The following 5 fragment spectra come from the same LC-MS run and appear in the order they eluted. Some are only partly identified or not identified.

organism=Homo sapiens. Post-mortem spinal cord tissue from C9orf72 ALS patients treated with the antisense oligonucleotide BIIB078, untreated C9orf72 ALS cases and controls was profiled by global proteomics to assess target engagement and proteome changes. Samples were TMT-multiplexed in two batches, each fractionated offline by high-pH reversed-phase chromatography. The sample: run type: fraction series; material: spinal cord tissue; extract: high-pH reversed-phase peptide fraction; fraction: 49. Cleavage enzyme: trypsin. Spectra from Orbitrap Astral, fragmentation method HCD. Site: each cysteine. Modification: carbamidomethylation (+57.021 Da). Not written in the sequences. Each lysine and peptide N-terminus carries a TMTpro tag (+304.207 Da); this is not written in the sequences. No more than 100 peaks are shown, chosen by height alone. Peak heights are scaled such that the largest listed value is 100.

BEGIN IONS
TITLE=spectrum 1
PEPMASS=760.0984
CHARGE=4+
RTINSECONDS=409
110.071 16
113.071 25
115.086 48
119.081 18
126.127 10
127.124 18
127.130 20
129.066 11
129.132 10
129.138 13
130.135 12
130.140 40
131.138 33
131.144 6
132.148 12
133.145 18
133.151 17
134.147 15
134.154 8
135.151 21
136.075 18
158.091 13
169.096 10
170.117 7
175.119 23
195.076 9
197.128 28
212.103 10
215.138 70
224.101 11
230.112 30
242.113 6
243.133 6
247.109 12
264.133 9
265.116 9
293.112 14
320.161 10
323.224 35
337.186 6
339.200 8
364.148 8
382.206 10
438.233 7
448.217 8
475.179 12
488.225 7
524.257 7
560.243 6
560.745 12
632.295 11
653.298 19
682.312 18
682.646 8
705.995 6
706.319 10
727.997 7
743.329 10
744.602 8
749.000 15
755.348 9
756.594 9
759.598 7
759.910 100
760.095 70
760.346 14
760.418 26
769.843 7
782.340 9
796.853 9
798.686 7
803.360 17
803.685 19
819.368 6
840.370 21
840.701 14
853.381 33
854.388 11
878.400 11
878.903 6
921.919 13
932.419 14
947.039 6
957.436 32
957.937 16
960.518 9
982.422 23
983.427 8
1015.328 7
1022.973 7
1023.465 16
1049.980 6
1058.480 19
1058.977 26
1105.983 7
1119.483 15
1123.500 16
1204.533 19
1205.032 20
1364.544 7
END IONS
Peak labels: 175.119 y1 +R | 524.257 y3 +WY | 653.298 y4 +E | 782.340 y5 +E | 853.381 y6 +A | 982.422 y7 +E | 1119.483 y8 +H | 560.243 y8++ | 158.091 y1-NH3 | 755.348 precursor-H2O++++ | 110.071 imm H | 136.075 imm Y | 126.127 tag reporter | 127.124 tag reporter | 127.130 tag reporter | 129.132 tag reporter | 129.138 tag reporter | 130.135 tag reporter | 130.140 tag reporter | 131.138 tag reporter | 131.144 tag reporter | 132.148 tag reporter | 133.145 tag reporter | 133.151 tag reporter | 134.147 tag reporter | 134.154 tag reporter | 135.151 tag reporter | 560.745 y8++ 13C | 854.388 y6 13C | 983.427 y7 13C
Candidate: EIRTQYEAMASSN(deam)MHEAEEWYR as its M+1 isotope (more likely than not, 65%); alternatively EIRTQ(deam)YEAMASSNMHEAEEWYR as its M+1 isotope (less likely, 25%)
Species: Homo sapiens

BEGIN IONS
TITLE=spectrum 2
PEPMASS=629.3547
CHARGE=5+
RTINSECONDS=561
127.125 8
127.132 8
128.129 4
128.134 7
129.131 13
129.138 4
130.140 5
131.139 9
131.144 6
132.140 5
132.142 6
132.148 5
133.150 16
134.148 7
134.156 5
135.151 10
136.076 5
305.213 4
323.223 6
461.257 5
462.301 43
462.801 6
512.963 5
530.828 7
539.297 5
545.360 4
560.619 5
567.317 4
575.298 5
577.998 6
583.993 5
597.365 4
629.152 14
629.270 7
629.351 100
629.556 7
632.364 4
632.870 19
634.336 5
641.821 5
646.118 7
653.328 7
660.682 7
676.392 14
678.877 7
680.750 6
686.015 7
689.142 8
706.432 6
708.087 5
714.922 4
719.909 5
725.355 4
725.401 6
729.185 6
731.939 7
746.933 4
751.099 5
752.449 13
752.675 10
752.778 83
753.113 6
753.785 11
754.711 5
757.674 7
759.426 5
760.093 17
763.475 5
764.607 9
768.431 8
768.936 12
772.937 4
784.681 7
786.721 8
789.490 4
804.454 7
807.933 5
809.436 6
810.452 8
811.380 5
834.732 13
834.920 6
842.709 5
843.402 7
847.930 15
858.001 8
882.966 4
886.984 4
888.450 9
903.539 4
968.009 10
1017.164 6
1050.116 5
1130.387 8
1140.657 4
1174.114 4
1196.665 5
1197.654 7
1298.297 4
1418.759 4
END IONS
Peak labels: 530.828 y6++ | 676.392 y8++ +YQ | 719.909 y9++ +S | 768.431 y10++ +P | 882.966 y12++ +DN | 462.301 b2++ +WK | 632.870 b5++ +PPM(ox) | 746.933 b7++ +ID | 759.426 y10-H2O++ | 886.984 b10-H2O++ | 629.152 precursor^5 | 136.076 imm Y | 305.213 intact tag | 127.125 tag reporter | 127.132 tag reporter | 128.129 tag reporter | 128.134 tag reporter | 129.131 tag reporter | 129.138 tag reporter | 130.140 tag reporter | 131.139 tag reporter | 131.144 tag reporter | 132.140 tag reporter | 132.142 tag reporter | 132.148 tag reporter | 133.150 tag reporter | 134.148 tag reporter | 134.156 tag reporter | 135.151 tag reporter | 462.801 b2++ 13C | 629.351 precursor^5 13C | 629.556 precursor^5 13C2 | 768.936 y10++ 13C
Candidate: WKPPM(ox)IDNPSYQGIWKPR as its M+1 isotope (about even, 60%); alternatively WKP(ox)PMIDNPSYQGIWKPR as its M+1 isotope (less likely, 10%); alternatively WKPP(ox)MIDNPSYQGIWKPR as its M+1 isotope (less likely, 10%)

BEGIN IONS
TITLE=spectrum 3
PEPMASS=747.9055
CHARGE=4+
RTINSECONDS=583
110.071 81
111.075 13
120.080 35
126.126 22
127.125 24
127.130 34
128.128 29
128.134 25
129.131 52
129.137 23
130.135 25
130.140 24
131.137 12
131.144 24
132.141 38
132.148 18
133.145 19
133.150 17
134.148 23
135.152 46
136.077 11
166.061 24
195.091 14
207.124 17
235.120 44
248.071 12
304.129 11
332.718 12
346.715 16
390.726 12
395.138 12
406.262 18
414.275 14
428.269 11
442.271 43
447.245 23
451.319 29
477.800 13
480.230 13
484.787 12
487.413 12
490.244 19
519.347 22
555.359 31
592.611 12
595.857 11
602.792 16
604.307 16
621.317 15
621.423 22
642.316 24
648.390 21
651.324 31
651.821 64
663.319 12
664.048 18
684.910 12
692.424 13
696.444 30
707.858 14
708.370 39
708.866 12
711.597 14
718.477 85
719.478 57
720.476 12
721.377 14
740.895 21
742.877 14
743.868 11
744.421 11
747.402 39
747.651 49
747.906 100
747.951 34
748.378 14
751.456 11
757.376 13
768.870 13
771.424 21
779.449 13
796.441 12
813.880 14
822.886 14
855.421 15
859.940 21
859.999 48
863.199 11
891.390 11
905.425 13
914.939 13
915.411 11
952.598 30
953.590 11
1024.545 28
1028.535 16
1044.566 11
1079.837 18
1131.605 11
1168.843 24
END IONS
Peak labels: 451.319 y1 +K | 621.423 y3 +GL | 718.477 y4 +P | 428.269 y5++ +H | 952.598 y6 +P | 442.271 b1 +H | 555.359 b2 +I | 692.424 b3 +H | 346.715 b3++ | 779.449 b4 +S | 651.324 b8++ | 707.858 b9++ +I | 642.316 b8-H2O++ | 742.877 b10-NH3++ | 822.886 b11-NH3++ | 414.275 a1 | 751.456 a4 | 747.402 precursor++++ | 395.138 int(SCF) | 110.071 imm H | 120.080 imm F | 126.126 tag reporter | 127.125 tag reporter | 127.130 tag reporter | 128.128 tag reporter | 128.134 tag reporter | 129.131 tag reporter | 129.137 tag reporter | 130.135 tag reporter | 130.140 tag reporter | 131.137 tag reporter | 131.144 tag reporter | 132.141 tag reporter | 132.148 tag reporter | 133.145 tag reporter | 133.150 tag reporter | 134.148 tag reporter | 135.152 tag reporter | 111.075 imm H 13C | 651.821 b8++ 13C | 719.478 y4 13C | 720.476 y4 13C2 | 747.651 precursor++++ 13C | 747.906 precursor++++ 13C2
Candidate: HIHSCFTNISCFLLPHPGLK as its M+2 isotope (almost certain, 99%)
Modified residues: only the fixed ones
Elemental formula: C124[13C]14H214N32[15N]4O33S2
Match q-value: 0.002
Species: Homo sapiens
Stretches of unproven order: C5-N8, S10-L14, G18-L19

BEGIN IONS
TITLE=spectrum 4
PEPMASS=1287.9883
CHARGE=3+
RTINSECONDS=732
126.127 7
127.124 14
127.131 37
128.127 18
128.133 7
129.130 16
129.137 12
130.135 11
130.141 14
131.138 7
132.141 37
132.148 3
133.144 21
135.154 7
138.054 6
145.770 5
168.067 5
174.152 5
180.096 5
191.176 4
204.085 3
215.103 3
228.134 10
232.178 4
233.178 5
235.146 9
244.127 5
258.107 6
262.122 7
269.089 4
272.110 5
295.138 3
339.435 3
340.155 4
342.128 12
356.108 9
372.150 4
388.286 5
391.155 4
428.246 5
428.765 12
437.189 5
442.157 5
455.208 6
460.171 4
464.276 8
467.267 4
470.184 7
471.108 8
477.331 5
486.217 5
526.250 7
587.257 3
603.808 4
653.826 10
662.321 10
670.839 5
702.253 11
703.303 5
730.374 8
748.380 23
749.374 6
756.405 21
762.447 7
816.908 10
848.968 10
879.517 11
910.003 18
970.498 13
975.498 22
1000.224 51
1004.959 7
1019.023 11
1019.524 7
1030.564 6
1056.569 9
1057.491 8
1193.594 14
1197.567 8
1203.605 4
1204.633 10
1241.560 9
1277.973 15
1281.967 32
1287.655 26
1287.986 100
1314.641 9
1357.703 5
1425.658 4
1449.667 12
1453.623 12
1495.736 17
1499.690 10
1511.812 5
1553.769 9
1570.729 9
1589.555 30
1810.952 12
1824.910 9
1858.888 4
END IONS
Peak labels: 1056.569 y6 | 1511.812 y11 | 756.405 y11++ | 1810.952 y14 +DIA | 970.498 y15++ +E | 1019.023 y16++ +P | 748.380 b4 | 975.498 b6 +VQ | 1203.605 b8 +ID | 1314.641 b9-NH3 | 126.127 tag reporter | 127.124 tag reporter | 127.131 tag reporter | 128.127 tag reporter | 128.133 tag reporter | 129.130 tag reporter | 129.137 tag reporter | 130.135 tag reporter | 130.141 tag reporter | 131.138 tag reporter | 132.141 tag reporter | 132.148 tag reporter | 133.144 tag reporter | 135.154 tag reporter | 1019.524 y16++ 13C
Candidate: NDVDVQIDQESYLPEDIAGGVEIYNGDRK as its M+2 isotope (highly likely, 90%)
Modified residues: only the fixed ones
Elemental formula: C155[13C]14H265N39[15N]4O59
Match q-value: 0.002
Species: Homo sapiens
Stretches of unproven order: N1-D4, V5-Q6, I7-D8, Q9-L13, D16-A18, G19-I23, Y24-K29

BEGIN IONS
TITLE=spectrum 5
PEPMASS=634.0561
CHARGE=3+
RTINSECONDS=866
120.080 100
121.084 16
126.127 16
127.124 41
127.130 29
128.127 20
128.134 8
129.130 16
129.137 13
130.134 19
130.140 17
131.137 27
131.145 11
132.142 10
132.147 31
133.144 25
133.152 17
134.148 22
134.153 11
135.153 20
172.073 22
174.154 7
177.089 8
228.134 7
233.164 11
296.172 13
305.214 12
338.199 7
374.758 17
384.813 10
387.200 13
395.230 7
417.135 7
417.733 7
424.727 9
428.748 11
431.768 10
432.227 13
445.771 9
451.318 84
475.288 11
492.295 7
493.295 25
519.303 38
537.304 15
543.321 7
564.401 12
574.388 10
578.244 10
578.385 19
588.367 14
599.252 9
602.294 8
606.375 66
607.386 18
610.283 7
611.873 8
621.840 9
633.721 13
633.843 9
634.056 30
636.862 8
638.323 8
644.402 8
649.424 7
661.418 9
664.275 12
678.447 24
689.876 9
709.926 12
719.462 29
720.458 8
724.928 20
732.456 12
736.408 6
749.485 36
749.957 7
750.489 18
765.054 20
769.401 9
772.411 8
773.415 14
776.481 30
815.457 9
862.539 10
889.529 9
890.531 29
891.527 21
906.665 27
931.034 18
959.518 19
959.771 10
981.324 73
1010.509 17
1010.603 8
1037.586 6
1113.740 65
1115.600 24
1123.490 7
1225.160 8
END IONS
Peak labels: 451.318 y1 +K | 564.401 y2 +L | 678.447 y3 +N | 749.485 y4 +A | 493.295 b2 +ST | 606.375 b3 +I | 719.462 b4 +I | 776.481 b5 +G | 890.531 b6 +N | 1037.586 b7 +F | 661.418 y3-NH3 | 732.456 y4-NH3 | 475.288 b2-H2O | 588.367 b3-H2O | 578.385 a3 | 633.721 precursor+++ | 120.080 imm F | 305.214 intact tag | 126.127 tag reporter | 127.124 tag reporter | 127.130 tag reporter | 128.127 tag reporter | 128.134 tag reporter | 129.130 tag reporter | 129.137 tag reporter | 130.134 tag reporter | 130.140 tag reporter | 131.137 tag reporter | 131.145 tag reporter | 132.142 tag reporter | 132.147 tag reporter | 133.144 tag reporter | 133.152 tag reporter | 134.148 tag reporter | 134.153 tag reporter | 135.153 tag reporter | 121.084 imm F 13C | 634.056 precursor+++ 13C | 720.458 b4 13C | 750.489 y4 13C | 891.527 b6 13C
Candidate: STIIGNFIANLK as its M+1 isotope (almost certain, 99%)
Modified residues: only the fixed ones
Elemental formula: C75[13C]14H149N17[15N]4O23
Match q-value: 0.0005
Species: Homo sapiens
Stretches of unproven order: S1-T2